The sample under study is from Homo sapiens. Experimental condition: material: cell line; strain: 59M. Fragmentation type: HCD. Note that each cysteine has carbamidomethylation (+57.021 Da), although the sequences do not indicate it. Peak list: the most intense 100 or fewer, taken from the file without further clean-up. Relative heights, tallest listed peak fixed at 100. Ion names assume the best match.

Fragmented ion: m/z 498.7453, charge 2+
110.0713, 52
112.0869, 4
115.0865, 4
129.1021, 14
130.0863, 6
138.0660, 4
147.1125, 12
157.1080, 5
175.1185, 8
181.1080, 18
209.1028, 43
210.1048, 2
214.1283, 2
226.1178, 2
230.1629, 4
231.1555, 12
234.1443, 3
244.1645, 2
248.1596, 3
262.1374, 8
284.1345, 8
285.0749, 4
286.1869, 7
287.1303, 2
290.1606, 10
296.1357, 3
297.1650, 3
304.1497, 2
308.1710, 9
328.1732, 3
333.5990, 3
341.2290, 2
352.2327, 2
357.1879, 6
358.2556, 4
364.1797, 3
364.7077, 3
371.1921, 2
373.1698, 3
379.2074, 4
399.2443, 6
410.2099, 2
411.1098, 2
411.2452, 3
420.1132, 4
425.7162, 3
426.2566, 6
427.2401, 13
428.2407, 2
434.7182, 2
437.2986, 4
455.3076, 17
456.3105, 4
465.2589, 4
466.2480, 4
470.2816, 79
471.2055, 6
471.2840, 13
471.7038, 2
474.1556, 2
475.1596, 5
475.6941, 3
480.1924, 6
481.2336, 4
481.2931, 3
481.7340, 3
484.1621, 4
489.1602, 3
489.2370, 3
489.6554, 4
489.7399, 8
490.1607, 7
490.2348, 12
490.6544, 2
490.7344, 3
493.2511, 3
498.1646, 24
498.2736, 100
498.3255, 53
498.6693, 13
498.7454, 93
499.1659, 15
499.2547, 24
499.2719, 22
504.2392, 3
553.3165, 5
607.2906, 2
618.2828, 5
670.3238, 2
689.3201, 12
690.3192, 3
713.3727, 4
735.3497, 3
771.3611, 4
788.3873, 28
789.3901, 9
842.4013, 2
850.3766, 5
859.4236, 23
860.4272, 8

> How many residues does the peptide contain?
9 residues.

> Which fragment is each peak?
147.1125: y1 +K
262.1374: y2 +D
504.2392: y4 +NQ
618.2828: y5 +N
689.3201: y6 +A
788.3873: y7 +V
859.4236: y8 +A
209.1028: b2 +HA
308.1710: b3 +V
379.2074: b4 +A
493.2511: b5 +N
607.2906: b6 +N
304.1497: b6++
735.3497: b7 +Q
850.3766: b8 +D
129.1021: y1-H2O
130.0863: y1-NH3
373.1698: y3-NH3
771.3611: y7-NH3
842.4013: y8-NH3
290.1606: b3-H2O
181.1080: a2
465.2589: a5
489.7399: parent-H2O++
490.2348: parent-NH3++
498.7454: parent++
110.0713: imm. H
210.1048: b2 M+1
490.7344: parent-NH3++ M+1
690.3192: y6 M+1
789.3901: y7 M+1
860.4272: y8 M+1

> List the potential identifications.
HAVANNQDK
Assignment confidence: 99%

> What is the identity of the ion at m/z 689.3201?
Ion: y6. m/z: 689.3201. Corresponds to the last 6 residues (ANNQDK), charge 1+.